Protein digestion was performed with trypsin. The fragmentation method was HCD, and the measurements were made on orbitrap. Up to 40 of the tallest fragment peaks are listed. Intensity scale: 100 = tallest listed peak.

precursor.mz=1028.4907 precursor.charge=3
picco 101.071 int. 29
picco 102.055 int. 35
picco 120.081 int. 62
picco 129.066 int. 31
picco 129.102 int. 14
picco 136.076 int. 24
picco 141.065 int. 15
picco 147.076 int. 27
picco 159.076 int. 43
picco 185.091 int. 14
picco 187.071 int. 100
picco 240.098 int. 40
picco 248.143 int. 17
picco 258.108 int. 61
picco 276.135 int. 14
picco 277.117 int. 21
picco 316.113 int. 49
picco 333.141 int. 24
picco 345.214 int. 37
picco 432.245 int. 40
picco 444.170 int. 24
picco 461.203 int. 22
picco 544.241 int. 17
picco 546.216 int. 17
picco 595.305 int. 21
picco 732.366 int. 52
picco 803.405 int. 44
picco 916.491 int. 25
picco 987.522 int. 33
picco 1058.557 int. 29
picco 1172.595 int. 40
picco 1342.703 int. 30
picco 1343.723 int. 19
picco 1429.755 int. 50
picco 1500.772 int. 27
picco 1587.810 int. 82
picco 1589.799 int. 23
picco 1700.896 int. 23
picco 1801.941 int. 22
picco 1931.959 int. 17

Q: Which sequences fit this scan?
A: GEEQFSSGPSFETISASGLNAALAHYSPTK (prob. 0.99)

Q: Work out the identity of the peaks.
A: 101.071 (imm Q) | 102.055 (imm E) | 120.081 (imm F) | 129.102 (y1-H2O) | 136.076 (imm Y) | 159.076 (a2) | 185.091 (int PS) | 187.071 (b2) | 240.098 (int EQ-H2O) | 258.108 (int EQ) | 276.135 (int QF) | 277.117 (int FE) | 316.113 (b3) | 345.214 (y3) | 432.245 (y4) | 444.170 (b4) | 461.203 (int PSFE) | 595.305 (y5) | 732.366 (y6) | 803.405 (y7) | 916.491 (y8) | 987.522 (y9) | 1058.557 (y10) | 1172.595 (y11) | 1342.703 (y13) | 1429.755 (y14) | 1500.772 (y15) | 1587.810 (y16) | 1700.896 (y17) | 1801.941 (y18)

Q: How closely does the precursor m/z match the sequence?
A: Calculated m/z: 1028.4913; error: -0.6 ppm.

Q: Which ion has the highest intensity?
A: Identity of m/z 187.071: b2 - the first 2 residues (GE), charge 1+.

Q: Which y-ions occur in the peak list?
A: y3, y4, y5, y6, y7, y8, y9, y10, y11, y13, y14, y15, y16, y17 and y18.